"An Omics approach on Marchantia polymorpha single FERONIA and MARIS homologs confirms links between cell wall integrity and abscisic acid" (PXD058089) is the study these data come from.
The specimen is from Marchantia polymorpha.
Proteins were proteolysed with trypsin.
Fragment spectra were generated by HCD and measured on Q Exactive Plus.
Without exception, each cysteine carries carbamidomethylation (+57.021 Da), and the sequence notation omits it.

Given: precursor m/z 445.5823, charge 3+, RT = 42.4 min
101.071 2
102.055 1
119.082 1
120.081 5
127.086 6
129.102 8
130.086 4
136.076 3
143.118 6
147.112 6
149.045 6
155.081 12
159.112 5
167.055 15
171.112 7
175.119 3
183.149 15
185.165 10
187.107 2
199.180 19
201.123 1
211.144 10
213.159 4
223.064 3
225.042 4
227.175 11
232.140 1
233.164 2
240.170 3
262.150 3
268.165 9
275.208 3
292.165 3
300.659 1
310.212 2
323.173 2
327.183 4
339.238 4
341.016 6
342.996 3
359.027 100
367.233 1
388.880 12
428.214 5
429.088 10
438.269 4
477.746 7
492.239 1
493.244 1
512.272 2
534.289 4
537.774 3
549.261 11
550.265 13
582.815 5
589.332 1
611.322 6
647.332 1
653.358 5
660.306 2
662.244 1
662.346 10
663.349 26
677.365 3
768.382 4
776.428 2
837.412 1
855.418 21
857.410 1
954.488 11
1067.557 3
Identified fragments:
  147.11 y1+
  275.21 y2+
  438.27 y3+
  653.36 y5+
  327.18 y5++
  768.38 y6+
  855.42 y7+
  428.21 y7++
  954.49 y8+
  477.75 y8++
  1067.56 y9+
  534.29 y9++
  582.82 y10++
  388.88 y10+++
  611.32 y11++
  171.11 b2+
  268.17 b3+
  129.10 y1-H2O+
  130.09 y1-NH3+
  837.41 y7-H2O+
  143.12 a2+
  240.17 a3+
  310.21 int PLV
  367.23 int GPLV
  512.27 int PLVSD
  101.07 imm Q
  136.08 imm Y
What it could be:
  LGPLVSDSQYKK, probability 0.99
Mods: none; Formula: C60H99N15O19; Error: +0.7 ppm; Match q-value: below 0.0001; Neutral mass: 1333.725 Da